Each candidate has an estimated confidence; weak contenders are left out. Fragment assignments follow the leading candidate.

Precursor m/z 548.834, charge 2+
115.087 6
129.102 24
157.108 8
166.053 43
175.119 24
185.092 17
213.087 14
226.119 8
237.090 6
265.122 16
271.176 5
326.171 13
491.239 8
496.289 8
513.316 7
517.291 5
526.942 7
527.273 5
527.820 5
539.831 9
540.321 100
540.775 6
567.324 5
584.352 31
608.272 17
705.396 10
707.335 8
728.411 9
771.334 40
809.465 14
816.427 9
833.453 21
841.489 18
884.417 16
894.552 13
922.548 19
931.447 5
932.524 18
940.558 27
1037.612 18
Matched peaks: 175.119 (y1), 513.316 (y4), 728.411 (y6), 841.489 (y7), 940.558 (y8), 584.352 (b5), 809.465 (b7), 922.548 (b8), 157.108 (y1-H2O), 271.176 (y2-NH3), 496.289 (y4-NH3), 567.324 (b5-NH3), 894.552 (a8), 539.831 (precursor-H2O++), 540.321 (precursor-NH3++), 226.119 (internal QP)
Peptide candidates:
* RVLSQPQLR (0.99)
Mods: none
Calculated monoisotopic mass: 1095.6513 Da
Matched intensity: 48%
Bonds covered: 6 of 8
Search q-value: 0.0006
Protein: Vacuolar protein sorting-associated protein 52 homolog (VPS52, Q8N1B4)
Organism: Homo sapiens
Measured neutral mass: 1095.653 Da
Another precursor seems to contribute: DPLYKENAM(+15.99) (2+, m/z 548.75): 166.053 (y1), 213.087 (b2), 237.090 (y2), 326.171 (b3), 608.272 (y5), 771.334 (y6), 884.417 (y7), 931.447 (b8)

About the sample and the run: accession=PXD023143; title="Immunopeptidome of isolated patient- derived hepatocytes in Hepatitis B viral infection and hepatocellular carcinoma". The sample was obtained from Homo sapiens. Sample details: extract: HLA-I bound peptides (immunoprecipitation). No protease was added before measurement. Fragmentation: HCD; instrument: Orbitrap Fusion Lumos.